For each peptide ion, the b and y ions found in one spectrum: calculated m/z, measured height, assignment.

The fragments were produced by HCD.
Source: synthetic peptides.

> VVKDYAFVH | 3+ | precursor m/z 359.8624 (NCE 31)
156.077, 1.000 y1 | 199.144, 0.030 b2 | 255.145, 0.250 y2 | 402.214, 0.150 y3 | 440.222, 0.140 y7++
442.266, 0.040 b4 | 473.251, 0.080 y4 | 489.756, 0.020 y8++ | 605.329, 0.020 b5 | 636.314, 0.070 y5
751.341, 0.170 y6 | 879.436, 0.020 y7

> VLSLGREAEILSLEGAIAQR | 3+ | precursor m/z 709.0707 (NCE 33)
175.119, 0.230 y1 | 213.160, 0.180 b2 | 300.192, 0.070 b3 | 303.178, 0.120 y2 | 374.215, 0.250 y3
478.264, 0.070 b9++ | 487.299, 0.210 y4 | 534.806, 0.110 b10++ | 558.336, 0.130 y5 | 591.348, 0.030 b11++
615.357, 1.000 y6 | 744.400, 0.700 y7 | 784.438, 0.030 b15++ | 826.478, 0.030 b8 | 856.968, 0.030 y16++
857.484, 0.300 y8 | 913.510, 0.030 y17++ | 944.516, 0.480 y9 | 955.521, 0.610 b9 | 957.026, 0.250 y18++
1057.600, 0.100 y10 | 1068.605, 0.430 b10 | 1181.689, 0.160 b11 | 1268.721, 0.090 b12

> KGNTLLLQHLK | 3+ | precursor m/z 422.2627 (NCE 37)
147.113, 0.549 y1 | 186.124, 0.039 b2 | 260.197, 0.412 y2 | 300.167, 0.373 b3 | 319.703, 0.078 y5++
397.256, 1.000 y3 | 401.214, 0.745 b4 | 514.298, 0.667 b5 | 525.314, 0.373 y4 | 627.382, 0.255 b6
638.398, 0.745 y5 | 751.482, 0.392 y6

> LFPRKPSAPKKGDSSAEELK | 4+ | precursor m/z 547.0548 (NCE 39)
147.113, 1.000 y1 | 260.197, 0.570 y2 | 261.160, 0.220 b2 | 332.199, 0.040 b9+++ | 389.239, 0.120 y3
430.230, 0.030 y12+++ | 503.956, 0.040 b14+++ | 514.314, 0.030 b4 | 518.282, 0.130 y4 | 532.267, 0.140 y10++
589.319, 0.120 y5 | 596.314, 0.090 y11++ | 599.660, 0.040 b17+++ | 642.353, 0.540 y18+++ | 644.841, 0.100 y12++
676.351, 0.100 y6 | 691.376, 0.120 y19+++ | 755.430, 0.060 b14++ | 763.383, 0.200 y7 | 834.465, 0.100 b16++
878.410, 0.080 y8 | 897.531, 0.060 b8 | 898.986, 0.050 b17++ | 935.432, 0.410 y9 | 963.508, 0.050 b18++
1063.527, 0.190 y10

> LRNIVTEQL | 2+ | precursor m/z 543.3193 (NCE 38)
132.102, 0.350 y1 | 249.163, 0.030 b4++ | 260.160, 0.150 y2 | 270.192, 0.140 b2 | 349.221, 0.090 b6++
384.235, 0.370 b3 | 413.743, 0.020 b7++ | 497.319, 0.830 b4 | 596.388, 1.000 b5 | 697.436, 0.410 b6
826.478, 0.680 b7 | 954.537, 0.140 b8

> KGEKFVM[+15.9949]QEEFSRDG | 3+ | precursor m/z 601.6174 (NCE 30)
186.124, 0.040 b2 | 191.066, 0.050 y2 | 291.138, 0.040 y5++ | 315.166, 0.110 b3 | 347.167, 0.090 y3
418.720, 0.110 b7++ | 434.199, 0.400 y4 | 443.261, 0.080 b4 | 482.750, 0.110 b8++ | 484.209, 0.050 y8++
547.271, 0.200 b9++ | 557.727, 0.140 y9++ | 581.268, 0.890 y5 | 611.792, 0.110 b10++ | 689.398, 0.200 b6
710.310, 1.000 y6 | 744.843, 0.110 y12++ | 806.893, 0.050 b13++ | 809.364, 0.050 y13++ | 836.433, 0.100 b7
837.875, 0.680 y14++ | 839.353, 0.630 y7 | 967.412, 0.460 y8 | 1114.447, 0.060 y9

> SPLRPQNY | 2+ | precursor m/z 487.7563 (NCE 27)
182.081, 0.420 y1 | 185.092, 0.340 b2 | 296.124, 0.250 y2 | 298.176, 0.080 b3 | 340.198, 0.120 b6++
397.219, 0.460 b7++ | 424.183, 0.020 y3 | 444.240, 1.000 y7++ | 454.277, 0.780 b4 | 521.235, 0.420 y4
551.330, 0.030 b5 | 677.337, 0.430 y5 | 679.389, 0.640 b6 | 790.421, 0.750 y6 | 793.432, 0.490 b7
887.473, 0.090 y7